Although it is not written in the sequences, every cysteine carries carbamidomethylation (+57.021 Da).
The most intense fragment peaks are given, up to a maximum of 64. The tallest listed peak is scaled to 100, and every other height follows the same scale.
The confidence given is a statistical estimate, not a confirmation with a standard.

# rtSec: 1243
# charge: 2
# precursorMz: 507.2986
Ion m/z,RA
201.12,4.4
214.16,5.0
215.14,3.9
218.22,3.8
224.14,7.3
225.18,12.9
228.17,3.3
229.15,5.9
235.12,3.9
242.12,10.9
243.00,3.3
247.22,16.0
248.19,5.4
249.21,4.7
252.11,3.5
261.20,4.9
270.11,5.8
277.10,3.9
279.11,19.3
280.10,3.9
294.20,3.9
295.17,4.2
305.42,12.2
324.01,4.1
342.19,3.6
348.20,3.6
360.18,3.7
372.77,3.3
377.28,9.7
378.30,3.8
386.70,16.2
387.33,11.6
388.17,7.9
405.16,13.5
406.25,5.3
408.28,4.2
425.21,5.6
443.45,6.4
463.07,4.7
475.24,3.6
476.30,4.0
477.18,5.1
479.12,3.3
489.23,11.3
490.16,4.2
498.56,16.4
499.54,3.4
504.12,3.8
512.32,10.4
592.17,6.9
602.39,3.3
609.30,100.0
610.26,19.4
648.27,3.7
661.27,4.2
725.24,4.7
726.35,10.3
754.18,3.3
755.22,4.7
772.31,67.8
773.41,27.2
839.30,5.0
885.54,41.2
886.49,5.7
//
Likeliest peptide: KLYPSIHR
P(correct): 99%
Runners-up: none
Calculated monoisotopic mass: 1012.5818 Da | Error: +0.8 ppm | Explained intensity: 62% | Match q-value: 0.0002 | From protein: Glucose-6-phosphate 1-dehydrogenase (zwf, P54547) | Neutral mass: 1012.583 Da
Peak assignments:
y3 425.21
y4 512.32
y5 609.30
y5 2+ 305.42
y6 772.31
y6 2+ 386.70
y7 885.54
b2 242.12
b3 405.16
y2-H2O 294.20
y3-NH3 408.28
b2-H2O 224.14
b2-NH3 225.18
a2 214.16
a3 377.28
precursor-H2O 2+ 498.56
y5 isotope 610.26
y6 isotope 773.41
y7 isotope 886.49

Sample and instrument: The sample comes from Bacillus subtilis subsp. subtilis NCIB 3610 = ATCC 6051 = DSM 10. Experimental condition: strain: NCIB 3610; material: pellicle biofilm cells; time: 32 h. Protease: trypsin. Fragmentation = HCD. Low-resolution MS/MS; allow 0.5 m/z on fragment masses.